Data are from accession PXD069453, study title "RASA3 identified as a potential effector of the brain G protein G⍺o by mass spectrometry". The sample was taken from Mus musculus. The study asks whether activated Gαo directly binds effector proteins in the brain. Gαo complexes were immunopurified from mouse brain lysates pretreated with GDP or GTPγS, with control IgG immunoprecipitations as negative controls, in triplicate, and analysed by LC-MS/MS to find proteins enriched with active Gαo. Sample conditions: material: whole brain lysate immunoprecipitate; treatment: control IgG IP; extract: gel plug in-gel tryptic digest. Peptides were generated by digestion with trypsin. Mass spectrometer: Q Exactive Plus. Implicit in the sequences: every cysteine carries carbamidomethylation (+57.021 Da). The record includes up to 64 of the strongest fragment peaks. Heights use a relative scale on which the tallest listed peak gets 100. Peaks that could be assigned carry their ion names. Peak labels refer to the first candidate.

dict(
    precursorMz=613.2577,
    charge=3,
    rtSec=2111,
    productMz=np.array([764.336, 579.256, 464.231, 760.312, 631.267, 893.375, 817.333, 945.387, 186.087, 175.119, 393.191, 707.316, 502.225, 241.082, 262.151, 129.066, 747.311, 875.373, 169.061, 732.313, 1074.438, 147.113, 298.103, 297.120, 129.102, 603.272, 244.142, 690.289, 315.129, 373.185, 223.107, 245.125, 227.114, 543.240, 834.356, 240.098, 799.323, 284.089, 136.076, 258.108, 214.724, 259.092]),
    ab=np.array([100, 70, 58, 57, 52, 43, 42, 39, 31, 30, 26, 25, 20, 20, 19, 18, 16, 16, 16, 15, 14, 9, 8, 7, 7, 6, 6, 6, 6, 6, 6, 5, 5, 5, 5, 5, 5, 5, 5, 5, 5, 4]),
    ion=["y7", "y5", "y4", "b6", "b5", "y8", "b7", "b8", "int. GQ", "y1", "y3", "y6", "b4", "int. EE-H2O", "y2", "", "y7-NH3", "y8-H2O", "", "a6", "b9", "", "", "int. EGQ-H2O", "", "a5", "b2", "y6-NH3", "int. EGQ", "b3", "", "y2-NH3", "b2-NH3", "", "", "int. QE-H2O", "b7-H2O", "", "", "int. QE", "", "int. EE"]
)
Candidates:
1. SREEEEGQEGQDAMSR (prob. 0.99)
Modified residues: none
Formula: C69H112N24O33S
Calculated mass: 1836.7544 Da
Precursor mass error: -1.7 ppm
Share of listed intensity explained: 90%
Bond coverage: 14 of 15
Organism: Mus musculus
Order not shown by the fragments: S1-R2